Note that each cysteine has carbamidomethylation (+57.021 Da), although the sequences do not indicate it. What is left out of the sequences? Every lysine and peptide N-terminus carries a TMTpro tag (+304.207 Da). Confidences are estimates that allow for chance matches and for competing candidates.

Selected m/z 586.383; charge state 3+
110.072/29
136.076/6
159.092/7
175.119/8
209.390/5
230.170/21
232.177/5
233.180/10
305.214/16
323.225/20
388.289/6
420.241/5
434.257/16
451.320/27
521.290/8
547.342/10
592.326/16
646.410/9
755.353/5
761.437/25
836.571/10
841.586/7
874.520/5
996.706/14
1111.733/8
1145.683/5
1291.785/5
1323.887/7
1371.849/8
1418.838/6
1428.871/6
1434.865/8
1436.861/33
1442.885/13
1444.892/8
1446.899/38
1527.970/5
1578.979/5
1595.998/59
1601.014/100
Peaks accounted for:
451.320: y(1)
761.437: b(4)
305.214: intact tag
434.257: b(1)
996.706: y(3)
547.342: b(2)
646.410: b(3)
1111.733: y(4)
1323.887: y(6)
874.520: b(5)
Hits:
1) ELVDIKK (90%)
2) ELVDLKK (10%)
I/L variants: identical fragment masses.
Modifications: only the fixed ones
Elemental formula: C62[13C]21H144N12[15N]6O21
Monoisotopic mass: 1756.1280 Da
Intensity explained: 23%
Bond coverage: 6 of 6

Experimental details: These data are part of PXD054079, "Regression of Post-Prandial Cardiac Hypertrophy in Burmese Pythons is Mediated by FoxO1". This one is from Python bivittatus. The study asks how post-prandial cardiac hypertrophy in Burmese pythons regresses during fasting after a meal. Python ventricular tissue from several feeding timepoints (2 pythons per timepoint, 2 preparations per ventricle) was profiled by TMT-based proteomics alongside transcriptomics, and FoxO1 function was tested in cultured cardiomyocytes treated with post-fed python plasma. Sample details: material: heart ventricle tissue; mixed: pooled feeding timepoints (TMT multiplex). Proteolysis was carried out with trypsin. Mass spectrometer used: Q Exactive HF-X. Fragment m/z values are singly charged equivalents where a charge could be assigned, and as recorded otherwise.